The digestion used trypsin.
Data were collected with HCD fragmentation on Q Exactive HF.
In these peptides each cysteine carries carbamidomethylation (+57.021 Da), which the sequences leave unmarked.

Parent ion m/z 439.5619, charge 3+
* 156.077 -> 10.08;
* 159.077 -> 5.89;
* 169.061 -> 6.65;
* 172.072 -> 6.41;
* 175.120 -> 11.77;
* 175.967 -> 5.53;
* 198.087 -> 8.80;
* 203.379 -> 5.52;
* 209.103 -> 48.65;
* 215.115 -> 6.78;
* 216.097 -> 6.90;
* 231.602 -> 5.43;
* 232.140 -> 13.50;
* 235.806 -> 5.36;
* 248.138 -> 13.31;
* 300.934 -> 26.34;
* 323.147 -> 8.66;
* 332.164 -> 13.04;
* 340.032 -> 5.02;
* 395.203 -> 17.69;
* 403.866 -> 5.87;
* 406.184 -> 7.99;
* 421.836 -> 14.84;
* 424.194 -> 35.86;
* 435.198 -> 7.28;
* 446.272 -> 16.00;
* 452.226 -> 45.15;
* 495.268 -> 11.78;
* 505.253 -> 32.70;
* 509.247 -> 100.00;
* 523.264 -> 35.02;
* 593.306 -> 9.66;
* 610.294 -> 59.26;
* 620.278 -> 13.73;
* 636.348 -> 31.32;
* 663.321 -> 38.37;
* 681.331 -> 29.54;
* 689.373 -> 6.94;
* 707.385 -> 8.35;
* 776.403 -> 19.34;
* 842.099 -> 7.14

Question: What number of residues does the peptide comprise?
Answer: The peptide has 13 residues.

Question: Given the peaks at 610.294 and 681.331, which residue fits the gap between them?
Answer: For a gap of 71.037, the match is alanine (A), with residue mass 71.037.

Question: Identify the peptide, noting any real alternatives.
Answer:
1. AHNTVLATGGYGR, probability 0.99

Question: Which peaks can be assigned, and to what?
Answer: {"175.120": "y1 +R", "232.140": "y2 +G", "395.203": "y3 +Y", "452.226": "y4 +G", "509.247": "y5 +G", "610.294": "y6 +T", "681.331": "y7 +A", "209.103": "b2 +AH", "323.147": "b3 +N", "424.194": "b4 +T", "523.264": "b5 +V", "636.348": "b6 +L", "707.385": "b7 +A", "215.115": "y2-NH3", "435.198": "y4-NH3", "663.321": "y7-H2O", "332.164": "y7-H2O²⁺", "776.403": "y8-H2O", "406.184": "b4-H2O", "505.253": "b5-H2O", "689.373": "b7-H2O", "495.268": "a5", "159.077": "int TG", "198.087": "int NT-H2O", "216.097": "int NT"}

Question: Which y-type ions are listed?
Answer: y1, y2, y3, y4, y5, y6 and y7.

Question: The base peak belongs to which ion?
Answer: m/z 509.247 represents y5, namely the last 5 residues (GGYGR), charge 1+.